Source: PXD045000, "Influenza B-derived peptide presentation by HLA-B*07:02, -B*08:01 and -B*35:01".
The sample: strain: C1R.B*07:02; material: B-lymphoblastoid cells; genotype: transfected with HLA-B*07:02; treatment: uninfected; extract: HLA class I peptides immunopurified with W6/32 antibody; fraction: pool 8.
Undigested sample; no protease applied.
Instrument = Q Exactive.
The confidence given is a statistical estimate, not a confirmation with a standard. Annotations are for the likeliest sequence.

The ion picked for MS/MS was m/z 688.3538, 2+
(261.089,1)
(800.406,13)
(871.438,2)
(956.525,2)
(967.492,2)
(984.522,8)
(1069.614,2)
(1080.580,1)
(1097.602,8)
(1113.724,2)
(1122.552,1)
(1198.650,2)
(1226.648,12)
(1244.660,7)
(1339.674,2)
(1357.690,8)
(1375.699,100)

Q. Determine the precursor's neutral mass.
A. In daltons, 1374.693, from (m/z − 1.00728) × 2.

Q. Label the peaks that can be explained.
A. y10 1122.552, b7 800.406, b8 +A 871.438, b9 +L 984.522, b10 +I 1097.602, b11 +E 1226.648, y2-H2O 261.089, b9-NH3 967.492, b10-NH3 1080.580, a9 956.525, a10 1069.614, a11 1198.650, p 1375.699

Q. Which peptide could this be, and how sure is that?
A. RPRSSTDALIEM, firm, 99%

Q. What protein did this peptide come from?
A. Probable E3 ubiquitin-protein ligase HERC1 (HERC1, Q15751), residues 149 to 160.

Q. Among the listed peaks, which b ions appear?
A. b7, b8, b9, b10 and b11.